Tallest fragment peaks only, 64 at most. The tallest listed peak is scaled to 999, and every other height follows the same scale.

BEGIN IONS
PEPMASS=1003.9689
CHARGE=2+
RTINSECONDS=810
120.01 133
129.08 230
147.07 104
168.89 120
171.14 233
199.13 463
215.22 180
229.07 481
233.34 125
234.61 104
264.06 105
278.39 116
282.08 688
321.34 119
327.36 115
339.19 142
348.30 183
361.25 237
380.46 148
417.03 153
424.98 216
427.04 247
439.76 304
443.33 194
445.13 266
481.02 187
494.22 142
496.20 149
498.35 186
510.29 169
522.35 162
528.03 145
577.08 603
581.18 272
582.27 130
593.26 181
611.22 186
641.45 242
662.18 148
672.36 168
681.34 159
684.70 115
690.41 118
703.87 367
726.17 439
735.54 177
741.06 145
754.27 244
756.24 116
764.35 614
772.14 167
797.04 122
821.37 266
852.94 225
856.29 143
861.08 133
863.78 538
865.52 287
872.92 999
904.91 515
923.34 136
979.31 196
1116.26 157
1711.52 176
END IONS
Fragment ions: 147.07 (y1 +K); 424.98 (y3 +M[Oxidation]M); 754.27 (y6 +LTD); 764.35 (y13++); 856.29 (y15++ +PS); 904.91 (y16++ +P); 199.13 (b2 +VV); 577.08 (b6); 129.08 (y1-H2O); 690.41 (b7-H2O); 171.14 (a2); 641.45 (y11-H2O++ or y5); 1711.52 (y15 or b16-H2O)
Hits: {"VVPPSPMTDPTMLTDM[Oxidation]MK": "moderate", "VVPPSPMTDPTMLTDMM[Oxidation]K": "very weak"}
The peaks do not settle the modification site.
Measured neutral mass: 2005.923 Da

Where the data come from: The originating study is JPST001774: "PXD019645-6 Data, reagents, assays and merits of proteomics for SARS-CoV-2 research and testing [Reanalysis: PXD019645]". The protein sample was treated with trypsin for digestion. Spectra from Orbitrap Fusion Lumos. Fragments were measured at unit resolution, so match them within 0.5 m/z.